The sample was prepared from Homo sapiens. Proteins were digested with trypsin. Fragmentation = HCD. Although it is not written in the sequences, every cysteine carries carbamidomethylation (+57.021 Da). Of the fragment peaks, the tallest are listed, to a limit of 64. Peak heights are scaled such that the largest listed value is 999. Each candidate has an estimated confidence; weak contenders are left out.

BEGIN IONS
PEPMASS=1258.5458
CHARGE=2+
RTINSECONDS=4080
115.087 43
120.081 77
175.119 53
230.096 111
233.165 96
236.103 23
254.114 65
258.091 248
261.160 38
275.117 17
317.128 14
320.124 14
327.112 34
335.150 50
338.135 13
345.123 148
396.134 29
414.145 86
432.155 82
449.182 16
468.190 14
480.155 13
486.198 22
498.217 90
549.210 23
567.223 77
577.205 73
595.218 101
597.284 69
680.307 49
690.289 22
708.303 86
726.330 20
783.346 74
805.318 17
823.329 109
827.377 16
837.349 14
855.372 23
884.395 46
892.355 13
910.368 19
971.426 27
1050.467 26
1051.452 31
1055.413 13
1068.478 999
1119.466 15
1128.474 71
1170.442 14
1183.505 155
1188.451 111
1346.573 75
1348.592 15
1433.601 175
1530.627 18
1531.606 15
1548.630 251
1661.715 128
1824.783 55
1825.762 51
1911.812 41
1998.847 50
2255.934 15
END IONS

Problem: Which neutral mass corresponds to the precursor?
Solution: 2515.077 Da, i.e. (m/z − 1.00728) × 2.

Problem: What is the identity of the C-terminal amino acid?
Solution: That is arginine (R).

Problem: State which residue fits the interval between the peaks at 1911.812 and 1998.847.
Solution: Delta = 87.035; match: serine (S) (residue mass 87.032).

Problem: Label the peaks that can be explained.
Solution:
y1 +R	175.12
y2 +C	335.15
y3 +Y	498.22
y4 +V	597.28
y5 +E	726.33
y6 +G	783.35
y7 +T	884.40
y8 +S	971.43
y9 +P	1068.48
y10 +D	1183.51
y11 +Y	1346.57
y12 +S	1433.60
y13 +D	1548.63
y14 +I	1661.72
y15 +Y	1824.78
y16 +S	1911.81
y17 +S	1998.85
y19 +PC	2255.93
y19++	1128.47
b2 +FL	261.16
b7	855.37
y9-H2O	1050.47
y9-NH3	1051.45
y13-H2O	1530.63
y13-NH3	1531.61
y19-H2O++	1119.47
a2	233.17
a7	827.38
int PC-CO	230.10
int PC	258.09
int SSY-H2O	320.12
int PCS-H2O	327.11
int SSY	338.14
int PCS	345.12
int PCSS	432.16
int PCSSY	595.22
int PCSSYI	708.30
immonium F	120.08

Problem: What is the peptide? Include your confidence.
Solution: FLPCSSYIDSYDPSTGEVYCR
Estimated probability: 99%
Alternatives: nothing close